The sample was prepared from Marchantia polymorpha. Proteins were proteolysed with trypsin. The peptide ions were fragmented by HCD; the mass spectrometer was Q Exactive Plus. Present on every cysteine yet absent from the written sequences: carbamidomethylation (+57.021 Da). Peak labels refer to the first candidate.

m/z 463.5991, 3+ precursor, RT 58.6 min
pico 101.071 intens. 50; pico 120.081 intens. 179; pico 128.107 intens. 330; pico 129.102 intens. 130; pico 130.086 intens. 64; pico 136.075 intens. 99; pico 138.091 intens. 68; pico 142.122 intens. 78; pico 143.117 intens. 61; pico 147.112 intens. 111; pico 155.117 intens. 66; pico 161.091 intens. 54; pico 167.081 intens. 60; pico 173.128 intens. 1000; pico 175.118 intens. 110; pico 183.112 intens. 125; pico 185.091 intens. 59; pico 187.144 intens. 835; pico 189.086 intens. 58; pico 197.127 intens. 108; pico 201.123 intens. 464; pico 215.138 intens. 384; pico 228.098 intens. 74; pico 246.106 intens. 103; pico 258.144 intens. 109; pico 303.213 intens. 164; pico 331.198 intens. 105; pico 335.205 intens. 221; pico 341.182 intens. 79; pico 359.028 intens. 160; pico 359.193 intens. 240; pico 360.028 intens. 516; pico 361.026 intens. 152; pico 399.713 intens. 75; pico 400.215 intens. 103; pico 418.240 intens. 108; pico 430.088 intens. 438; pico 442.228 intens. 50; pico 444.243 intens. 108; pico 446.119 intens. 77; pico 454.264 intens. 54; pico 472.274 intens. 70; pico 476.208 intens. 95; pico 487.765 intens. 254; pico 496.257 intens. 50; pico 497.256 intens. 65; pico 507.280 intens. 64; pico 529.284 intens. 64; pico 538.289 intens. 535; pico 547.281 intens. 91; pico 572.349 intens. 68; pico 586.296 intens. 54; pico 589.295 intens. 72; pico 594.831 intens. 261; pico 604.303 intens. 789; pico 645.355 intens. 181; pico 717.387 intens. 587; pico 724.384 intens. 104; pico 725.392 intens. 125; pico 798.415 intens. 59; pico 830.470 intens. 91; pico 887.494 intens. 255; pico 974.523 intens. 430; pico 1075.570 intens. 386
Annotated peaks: 147.112 [y1]; 303.213 [y2]; 418.240 [y3]; 547.281 [y4]; 604.303 [y5]; 717.387 [y6]; 359.193 [y6^2+]; 830.470 [y7]; 887.494 [y8]; 974.523 [y9]; 487.765 [y9^2+]; 1075.570 [y10]; 538.289 [y10^2+]; 594.831 [y11^2+]; 645.355 [y12^2+]; 201.123 [b2]; 129.102 [y1-H2O]; 130.086 [y1-NH3]; 586.296 [y5-H2O]; 529.284 [y10-H2O^2+]; 183.112 [b2-H2O]; 173.128 [a2]; 161.091 [internal-TS-CO]; 187.144 [internal-TI-CO]; 189.086 [internal-TS]; 197.127 [internal-TI-H2O]; 215.138 [internal-TI]; 228.098 [internal-TSG-H2O]; 246.106 [internal-TSG]; 258.144 [internal-SGL]
Candidate peptides:
  VTITSGLLGEDRK, 90%
PTMs: none | Formula: C59H105N17O21 | Error: +6.0 ppm | Intensity explained: 67% | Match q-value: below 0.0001